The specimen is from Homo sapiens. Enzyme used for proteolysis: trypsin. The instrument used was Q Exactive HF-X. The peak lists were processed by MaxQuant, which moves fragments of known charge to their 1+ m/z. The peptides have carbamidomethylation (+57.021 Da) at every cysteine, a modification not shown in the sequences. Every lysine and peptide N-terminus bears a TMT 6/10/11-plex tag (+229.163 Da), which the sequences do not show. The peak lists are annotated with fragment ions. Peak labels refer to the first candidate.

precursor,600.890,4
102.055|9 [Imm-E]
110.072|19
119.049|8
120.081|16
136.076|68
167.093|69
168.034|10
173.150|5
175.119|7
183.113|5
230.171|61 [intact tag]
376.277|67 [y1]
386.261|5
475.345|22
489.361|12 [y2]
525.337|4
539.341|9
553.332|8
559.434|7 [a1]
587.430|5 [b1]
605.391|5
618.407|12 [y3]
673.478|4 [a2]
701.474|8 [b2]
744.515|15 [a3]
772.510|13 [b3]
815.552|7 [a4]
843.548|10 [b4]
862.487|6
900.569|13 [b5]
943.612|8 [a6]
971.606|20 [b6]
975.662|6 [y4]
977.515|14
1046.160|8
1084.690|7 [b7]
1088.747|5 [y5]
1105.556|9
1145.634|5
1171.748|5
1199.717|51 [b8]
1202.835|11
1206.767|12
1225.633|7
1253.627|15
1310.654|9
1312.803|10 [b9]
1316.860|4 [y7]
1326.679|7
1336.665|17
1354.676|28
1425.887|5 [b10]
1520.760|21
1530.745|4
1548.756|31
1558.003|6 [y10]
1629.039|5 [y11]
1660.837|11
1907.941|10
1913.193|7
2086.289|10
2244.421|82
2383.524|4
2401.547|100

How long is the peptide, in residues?
Residues: 14.

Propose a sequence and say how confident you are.
KNAAGALDLLKELK
Est. probability: 0.99

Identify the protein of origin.
Transcription elongation factor A protein 1 (TCEA1, P23193), residues 19 to 32.